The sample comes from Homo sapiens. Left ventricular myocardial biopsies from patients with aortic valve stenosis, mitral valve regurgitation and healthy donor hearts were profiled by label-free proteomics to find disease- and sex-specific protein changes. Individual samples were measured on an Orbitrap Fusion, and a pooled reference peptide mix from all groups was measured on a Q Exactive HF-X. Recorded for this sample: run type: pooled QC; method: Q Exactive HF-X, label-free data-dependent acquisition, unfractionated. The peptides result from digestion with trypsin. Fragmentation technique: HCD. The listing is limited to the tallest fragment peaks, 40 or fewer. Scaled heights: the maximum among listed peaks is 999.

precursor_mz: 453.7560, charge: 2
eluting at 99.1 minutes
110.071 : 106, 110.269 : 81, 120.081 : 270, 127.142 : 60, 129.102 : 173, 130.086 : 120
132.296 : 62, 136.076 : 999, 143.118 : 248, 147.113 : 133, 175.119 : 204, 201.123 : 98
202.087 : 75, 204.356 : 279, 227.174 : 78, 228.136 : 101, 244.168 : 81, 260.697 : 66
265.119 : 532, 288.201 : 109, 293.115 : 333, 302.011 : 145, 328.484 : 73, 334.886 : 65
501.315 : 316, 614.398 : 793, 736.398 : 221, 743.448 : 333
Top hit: YEINVLR (0.99)
Theoretical neutral mass: 905.4971 Da; Explained intensity: 60%; Bonds covered: 5 of 6; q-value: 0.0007; Stretches of unproven order: N4-V5
Ions assigned:
136.076 imm Y
175.119 y1
228.136 int(IN)
265.119 a2
288.201 y2
293.115 b2
501.315 y4
614.398 y5
743.448 y6